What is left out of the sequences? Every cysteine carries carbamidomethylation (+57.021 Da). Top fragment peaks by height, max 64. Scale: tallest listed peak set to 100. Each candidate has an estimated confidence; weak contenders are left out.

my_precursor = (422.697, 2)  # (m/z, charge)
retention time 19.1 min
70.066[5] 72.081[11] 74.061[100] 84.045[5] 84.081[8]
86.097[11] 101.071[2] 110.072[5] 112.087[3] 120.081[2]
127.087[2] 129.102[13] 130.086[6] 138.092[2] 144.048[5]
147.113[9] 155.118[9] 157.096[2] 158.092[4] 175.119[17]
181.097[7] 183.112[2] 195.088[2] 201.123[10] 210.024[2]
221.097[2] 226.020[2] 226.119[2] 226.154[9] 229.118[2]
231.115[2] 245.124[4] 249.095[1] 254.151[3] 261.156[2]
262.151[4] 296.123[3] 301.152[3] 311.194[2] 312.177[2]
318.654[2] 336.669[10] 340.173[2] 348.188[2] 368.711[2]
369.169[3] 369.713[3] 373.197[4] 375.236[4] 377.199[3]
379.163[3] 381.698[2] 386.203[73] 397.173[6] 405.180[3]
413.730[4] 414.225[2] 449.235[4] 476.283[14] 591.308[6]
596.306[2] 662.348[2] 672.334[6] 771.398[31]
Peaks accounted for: [(74.061, "imm(T)"), (84.081, "imm(K-NH3)"), (120.081, "imm(F)"), (129.102, "y1-H2O"), (130.086, "y1-NH3"), (147.113, "y1"), (221.097, "a2"), (249.095, "b2"), (261.156, "y2"), (340.173, "y6-H2O++"), (348.188, "y3"), (449.235, "y4"), (596.306, "y5")]
Putative peptide: M[Oxidation]TFTSNK
ID confidence: 0.90
Mods: oxidation on M1; Monoisotopic mass: 843.3797 Da; Intensity explained: 32%; Cleavages seen: 5 of 6; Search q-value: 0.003; Protein: Cytosolic acyl coenzyme A thioester hydrolase (Acot7, Q91V12); Location: 297-303; Organism: Mus musculus; Observed mass: 843.379 Da

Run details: organism=Mus musculus. Sample conditions: strain: C57BL/6; material: jejunum enterocytes. The digest was prepared with trypsin. The method of fragmentation was HCD.